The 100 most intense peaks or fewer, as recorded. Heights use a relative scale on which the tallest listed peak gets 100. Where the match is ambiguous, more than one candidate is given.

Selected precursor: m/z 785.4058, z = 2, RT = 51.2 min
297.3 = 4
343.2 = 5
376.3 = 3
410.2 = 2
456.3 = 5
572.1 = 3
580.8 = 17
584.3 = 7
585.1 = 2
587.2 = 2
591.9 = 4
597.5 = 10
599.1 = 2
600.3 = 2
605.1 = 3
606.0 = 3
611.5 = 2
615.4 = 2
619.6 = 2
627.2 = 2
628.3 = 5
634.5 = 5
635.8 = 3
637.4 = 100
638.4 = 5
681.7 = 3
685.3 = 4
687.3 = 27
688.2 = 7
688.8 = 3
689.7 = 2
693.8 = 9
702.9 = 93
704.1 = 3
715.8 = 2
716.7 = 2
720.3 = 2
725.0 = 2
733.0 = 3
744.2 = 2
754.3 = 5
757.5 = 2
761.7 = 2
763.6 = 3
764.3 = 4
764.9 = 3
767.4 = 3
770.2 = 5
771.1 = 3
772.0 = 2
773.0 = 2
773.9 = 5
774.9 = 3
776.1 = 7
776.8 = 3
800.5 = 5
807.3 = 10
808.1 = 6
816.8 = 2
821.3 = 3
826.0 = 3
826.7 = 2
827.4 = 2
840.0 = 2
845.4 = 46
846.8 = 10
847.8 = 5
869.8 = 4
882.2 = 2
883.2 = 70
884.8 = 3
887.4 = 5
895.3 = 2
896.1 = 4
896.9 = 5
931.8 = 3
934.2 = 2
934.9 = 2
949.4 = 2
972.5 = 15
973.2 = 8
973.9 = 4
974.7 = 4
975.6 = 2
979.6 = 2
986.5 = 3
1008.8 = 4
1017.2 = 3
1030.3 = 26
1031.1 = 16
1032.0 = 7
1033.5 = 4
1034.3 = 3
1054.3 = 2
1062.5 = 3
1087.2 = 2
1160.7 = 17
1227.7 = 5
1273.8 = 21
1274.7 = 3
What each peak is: y2 (297.3); y3 (410.2); y9 (986.5); y12 (1227.7); b1 (343.2); b2 (456.3); b4 (584.3); b6 (800.5); b7 (887.4); b10 (1160.7); b11 (1273.8); b11 M+1 (1274.7)
First choice: [TMT6plex]-IIGATDSSGELMF - very likely
PTMs: a TMT 6/10/11-plex tag on the N-terminus
Elemental formula: C66[13C]4H113N14[15N]O23S
Error: +0.7 ppm
Share of listed intensity explained: 11%
Specificity: one end was not made by the enzyme

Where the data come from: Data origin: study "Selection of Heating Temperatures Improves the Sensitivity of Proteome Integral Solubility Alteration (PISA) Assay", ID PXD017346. In terms of species, the sample is from Homo sapiens. Experimental condition: material: cell line lysate. Proteins were cut into peptides with trypsin. Run on Orbitrap Fusion, fragmented with CID. Low-resolution MS/MS; allow 0.5 m/z on fragment masses.